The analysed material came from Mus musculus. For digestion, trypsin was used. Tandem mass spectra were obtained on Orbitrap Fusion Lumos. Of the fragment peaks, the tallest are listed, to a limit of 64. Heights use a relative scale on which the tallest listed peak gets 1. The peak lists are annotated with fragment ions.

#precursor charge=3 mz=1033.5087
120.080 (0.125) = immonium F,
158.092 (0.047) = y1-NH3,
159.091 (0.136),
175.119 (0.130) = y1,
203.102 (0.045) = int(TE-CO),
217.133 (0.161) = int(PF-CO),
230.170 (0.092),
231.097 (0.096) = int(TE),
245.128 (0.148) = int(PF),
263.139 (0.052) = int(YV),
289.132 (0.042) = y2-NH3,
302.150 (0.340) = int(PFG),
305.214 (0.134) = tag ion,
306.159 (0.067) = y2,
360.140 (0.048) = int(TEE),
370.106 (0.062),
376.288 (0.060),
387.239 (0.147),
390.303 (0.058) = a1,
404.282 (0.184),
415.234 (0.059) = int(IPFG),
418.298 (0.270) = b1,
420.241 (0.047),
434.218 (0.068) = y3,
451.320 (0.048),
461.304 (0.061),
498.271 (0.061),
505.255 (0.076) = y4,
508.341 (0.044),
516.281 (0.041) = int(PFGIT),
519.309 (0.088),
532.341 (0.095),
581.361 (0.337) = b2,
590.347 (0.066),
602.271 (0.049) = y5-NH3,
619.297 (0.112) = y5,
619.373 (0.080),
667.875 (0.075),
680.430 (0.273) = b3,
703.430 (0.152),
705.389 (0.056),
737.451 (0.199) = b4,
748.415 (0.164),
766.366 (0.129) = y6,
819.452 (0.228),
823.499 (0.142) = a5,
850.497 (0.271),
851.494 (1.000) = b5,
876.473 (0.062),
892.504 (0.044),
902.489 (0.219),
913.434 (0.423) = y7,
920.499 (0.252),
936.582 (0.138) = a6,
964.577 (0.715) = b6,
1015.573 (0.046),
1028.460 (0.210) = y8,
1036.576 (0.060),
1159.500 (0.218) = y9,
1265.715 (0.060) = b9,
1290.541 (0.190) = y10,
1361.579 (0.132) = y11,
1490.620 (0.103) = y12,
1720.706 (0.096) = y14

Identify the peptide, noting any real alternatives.
[+304.2071]-LYVGNIPFGITEEAMMDFFNAQMR [almost certain]

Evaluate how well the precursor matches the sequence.
With a calculated m/z of 1033.5085, the error comes to +0.2 ppm.

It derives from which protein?
Splicing factor U2AF 65 kDa subunit (U2af2, P26369), residues 151 to 174.

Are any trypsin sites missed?
None present.

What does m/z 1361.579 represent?
m/z 1361.579 is assigned as y11, that is, the last 11 residues (AMMDFFNAQMR), charge 1+.